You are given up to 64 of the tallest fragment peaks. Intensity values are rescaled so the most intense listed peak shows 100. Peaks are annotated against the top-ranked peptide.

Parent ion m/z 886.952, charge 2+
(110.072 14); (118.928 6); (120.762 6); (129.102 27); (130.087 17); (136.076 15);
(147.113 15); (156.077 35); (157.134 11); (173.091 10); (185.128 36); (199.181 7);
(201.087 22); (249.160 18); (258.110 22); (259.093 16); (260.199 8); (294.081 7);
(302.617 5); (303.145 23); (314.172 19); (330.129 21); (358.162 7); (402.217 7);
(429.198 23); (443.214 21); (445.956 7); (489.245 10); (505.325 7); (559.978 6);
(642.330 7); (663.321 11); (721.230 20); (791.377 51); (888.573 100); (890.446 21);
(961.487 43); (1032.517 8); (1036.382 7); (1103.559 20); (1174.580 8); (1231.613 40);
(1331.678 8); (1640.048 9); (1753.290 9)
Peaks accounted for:
110.072  imm(H)
156.077  y1
157.134  a2
173.091  int(AE-28)
185.128  b2
201.087  int(AE)
259.093  int(EE)
303.145  y2
314.172  b3
330.129  int(AEE)
358.162  int(EEV)
402.217  y3
429.198  int(AEEV)
443.214  b4
663.321  y6
791.377  y8
890.446  y9
961.487  y10
1032.517  y11
1103.559  y12
1174.580  y13
1231.613  y14
Peptide matches:
1. IAEEVGAAAAVGAGGFVFH | confident
Chemical formula: C81H121N21O24 | Monoisotopic mass: 1771.8893 Da | Backbone bonds with an ion: 14 of 18 | Organism: Brachypodium distachyon | Cleavage: one end was not made by the enzyme | Order not fixed by the main ion series: I1-A2, G12-A13, G14-F16

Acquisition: The sample analysed here came from Brachypodium distachyon. Sample details: material: leaf; health: healthy; extract: co-immunoprecipitation eluate, in-gel trypsin digest. enzyme=trypsin. Spectra were acquired on Q Exactive HF. Multiply charged fragments may be listed at their singly charged m/z, since the data were charge-deconvoluted.